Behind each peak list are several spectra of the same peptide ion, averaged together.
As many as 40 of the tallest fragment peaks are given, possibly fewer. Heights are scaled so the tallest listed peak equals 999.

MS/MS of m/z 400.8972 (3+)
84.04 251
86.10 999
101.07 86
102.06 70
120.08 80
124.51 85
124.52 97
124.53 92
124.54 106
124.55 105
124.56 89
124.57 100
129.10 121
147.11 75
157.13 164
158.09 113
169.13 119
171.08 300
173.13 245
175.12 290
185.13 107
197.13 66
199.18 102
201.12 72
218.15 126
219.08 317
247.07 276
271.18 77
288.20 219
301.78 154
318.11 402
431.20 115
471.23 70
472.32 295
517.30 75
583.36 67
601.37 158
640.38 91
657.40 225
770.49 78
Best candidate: DMALIGQALIR
Confidence: confident
Formula: C52H93N15O15S; Theoretical neutral mass: 1199.6696 Da
Peak identities: 175.12: y1+, 288.20: y2+, 472.32: y4+, 657.40: y6+, 770.49: y7+, 247.07: b2+, 318.11: b3+, 431.20: b4+, 158.09: y1-NH3+, 271.18: y2-NH3+, 583.36: y5-NH3+, 640.38: y6-NH3+, 219.08: a2+, 157.13: int. AL-CO, 185.13: int. AL, 84.04: Imm-Q-NH3, 86.10: Imm-L/I, 101.07: Imm-Q

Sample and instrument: Species sampled: Escherichia coli. The fragments were produced by HCD.